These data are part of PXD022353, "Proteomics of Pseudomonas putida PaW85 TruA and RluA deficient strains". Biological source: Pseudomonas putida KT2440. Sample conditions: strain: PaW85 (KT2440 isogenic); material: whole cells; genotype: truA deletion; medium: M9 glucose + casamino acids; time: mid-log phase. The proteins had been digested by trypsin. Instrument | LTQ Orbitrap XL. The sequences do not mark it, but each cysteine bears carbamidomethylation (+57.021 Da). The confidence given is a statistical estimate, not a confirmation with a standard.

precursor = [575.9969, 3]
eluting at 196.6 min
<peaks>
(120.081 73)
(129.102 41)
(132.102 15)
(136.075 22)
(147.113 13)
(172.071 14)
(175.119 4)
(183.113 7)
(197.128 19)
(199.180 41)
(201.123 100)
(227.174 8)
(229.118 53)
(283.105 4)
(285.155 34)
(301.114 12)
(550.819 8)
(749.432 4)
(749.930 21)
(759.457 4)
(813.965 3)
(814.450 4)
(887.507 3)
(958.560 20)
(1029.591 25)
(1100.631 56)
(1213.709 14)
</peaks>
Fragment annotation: [(147.113, "y_1 +K"), (759.457, "y_6"), (887.507, "y_7 +Q"), (958.560, "y_8 +A"), (1029.591, "y_9 +A"), (1100.631, "y_10 +A"), (550.819, "y_10^2"), (1213.709, "y_11 +L"), (749.432, "y_14^2 +GNL"), (813.965, "y_15^2 +E"), (229.118, "b_2 +VE"), (129.102, "y_1-H2O"), (201.123, "a_2"), (172.071, "GN internal"), (199.180, "LL-CO internal"), (227.174, "LL internal"), (283.105, "EGN-H2O internal"), (285.155, "GNL internal"), (301.114, "EGN internal")]
Sequence: VEGNLLAAAQEIEKLK
Match confidence: 99%
PTMs: none
Formula: C76H132N20O25
Theoretical neutral mass: 1724.9672 Da
Intensity explained: 74%
Bonds covered: 9 of 15
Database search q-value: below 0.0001
Order taken from the database: G3-L5, E11-L15